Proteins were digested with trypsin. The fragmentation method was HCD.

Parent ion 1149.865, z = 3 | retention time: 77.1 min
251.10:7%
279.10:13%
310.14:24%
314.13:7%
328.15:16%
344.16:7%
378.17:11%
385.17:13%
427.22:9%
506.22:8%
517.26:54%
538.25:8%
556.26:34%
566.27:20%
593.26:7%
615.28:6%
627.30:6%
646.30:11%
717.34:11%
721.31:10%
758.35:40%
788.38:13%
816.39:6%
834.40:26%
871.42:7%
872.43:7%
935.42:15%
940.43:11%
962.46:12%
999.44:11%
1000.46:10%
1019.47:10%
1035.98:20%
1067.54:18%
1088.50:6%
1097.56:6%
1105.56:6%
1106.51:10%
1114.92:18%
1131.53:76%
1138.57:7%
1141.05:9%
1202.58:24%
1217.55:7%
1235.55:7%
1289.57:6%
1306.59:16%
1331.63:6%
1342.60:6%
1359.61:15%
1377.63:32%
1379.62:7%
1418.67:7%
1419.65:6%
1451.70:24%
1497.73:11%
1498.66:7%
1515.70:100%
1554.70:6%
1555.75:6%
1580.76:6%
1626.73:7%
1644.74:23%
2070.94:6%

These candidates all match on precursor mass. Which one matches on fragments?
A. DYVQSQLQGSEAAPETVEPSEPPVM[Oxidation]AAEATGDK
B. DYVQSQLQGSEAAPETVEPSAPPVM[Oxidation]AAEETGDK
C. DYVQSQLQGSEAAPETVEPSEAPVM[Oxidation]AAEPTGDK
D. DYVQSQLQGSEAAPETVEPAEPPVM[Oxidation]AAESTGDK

Answer: C
Matching b and y ions: 21 for A, 20 for B, 27 for C and 19 for D.

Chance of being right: 0.99
Matched peaks:
251.10	a2
279.10	b2
310.14	int(PET-H2O)
314.13	int(EPS)
328.15	int(PET)
378.17	b3
385.17	int(PSEA)
427.22	int(PETV)
506.22	b4
517.26	y5
556.26	int(PETVE)
566.27	y11^2+
593.26	b5
615.28	int(PVM[Oxidation]AAE)
646.30	y6
717.34	y7
721.31	b6
758.35	y15^2+
788.38	y8
816.39	b7-H2O
834.40	b7
871.42	y9-CH4SO
872.43	y9-CH4SO M+1
935.42	y9
962.46	b8
1019.47	b9
1035.98	y20^2+
1067.54	y11-CH4SO
1088.50	b10-H2O
1106.51	b10
1131.53	y11
1138.57	y12-CH4SO
1202.58	y12
1217.55	b11-H2O
1235.55	b11
1289.57	b12-NH3
1306.59	b12
1331.63	y13
1359.61	b13-H2O
1377.63	b13
1418.67	y14
1419.65	y28-NH3^2+
1451.70	y15-CH4SO
1498.66	y15-NH3
1515.70	y15
1626.73	y16-H2O
1644.74	y16
2070.94	y20